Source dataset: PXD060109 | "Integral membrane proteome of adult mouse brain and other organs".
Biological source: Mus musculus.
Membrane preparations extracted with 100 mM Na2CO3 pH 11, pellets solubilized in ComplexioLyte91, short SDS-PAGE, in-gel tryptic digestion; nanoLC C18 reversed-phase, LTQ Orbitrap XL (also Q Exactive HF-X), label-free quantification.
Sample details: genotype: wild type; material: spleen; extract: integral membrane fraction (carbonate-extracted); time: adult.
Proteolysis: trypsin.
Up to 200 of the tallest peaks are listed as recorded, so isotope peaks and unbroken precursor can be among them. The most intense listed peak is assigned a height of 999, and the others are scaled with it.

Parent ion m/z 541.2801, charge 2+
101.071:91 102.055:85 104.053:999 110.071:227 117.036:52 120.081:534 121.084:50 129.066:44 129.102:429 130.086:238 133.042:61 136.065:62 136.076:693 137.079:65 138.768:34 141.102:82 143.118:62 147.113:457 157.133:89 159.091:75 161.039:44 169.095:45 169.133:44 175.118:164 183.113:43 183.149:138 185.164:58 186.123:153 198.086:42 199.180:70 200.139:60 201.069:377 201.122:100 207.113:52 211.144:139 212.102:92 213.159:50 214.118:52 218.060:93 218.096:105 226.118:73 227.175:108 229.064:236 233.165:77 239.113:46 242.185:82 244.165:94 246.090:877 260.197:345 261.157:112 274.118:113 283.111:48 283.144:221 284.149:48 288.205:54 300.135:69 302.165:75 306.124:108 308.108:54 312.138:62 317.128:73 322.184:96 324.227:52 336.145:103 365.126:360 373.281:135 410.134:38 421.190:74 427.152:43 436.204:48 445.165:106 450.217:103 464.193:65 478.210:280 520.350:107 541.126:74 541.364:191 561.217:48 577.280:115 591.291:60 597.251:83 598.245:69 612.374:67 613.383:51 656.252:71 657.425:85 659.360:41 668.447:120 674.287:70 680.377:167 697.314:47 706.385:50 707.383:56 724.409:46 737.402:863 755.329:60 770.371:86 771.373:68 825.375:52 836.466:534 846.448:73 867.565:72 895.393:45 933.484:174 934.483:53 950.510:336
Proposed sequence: MNVGC(cam)FIIK (confidence 99%)
Theoretical neutral mass: 1080.5460 Da
Error: -0.3 ppm
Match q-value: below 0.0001
Protein match: Adhesion G protein-coupled receptor E1 (Adgre1, Q61549)
Species: Mus musculus
Neutral mass: 1080.546 Da
Fragment annotation: 147.113 y1, 260.197 y2, 373.281 y3, 520.350 y4, 680.377 y5, 737.402 y6, 836.466 y7, 950.510 y8, 246.090 b2, 129.102 y1-H2O, 130.086 y1-NH3, 242.185 y2-H2O, 933.484 y8-NH3, 229.064 b2-NH3, 218.096 a2, 186.123 NV-CO internal, 199.180 II-CO internal, 214.118 NV internal, 218.060 GC(cam) internal, 227.175 II internal, 233.165 FI-CO internal, 261.157 FI internal, 308.108 C(cam)F internal, 317.128 VGC(cam) internal, 365.126 GC(cam)F internal, 421.190 C(cam)FI internal, 464.193 VGC(cam)F internal, 478.210 GC(cam)FI internal, 104.053 imm(M), 120.081 imm(F), 133.042 imm(C(cam)), 121.084 imm(F) M+1, 934.483 y8-NH3 M+1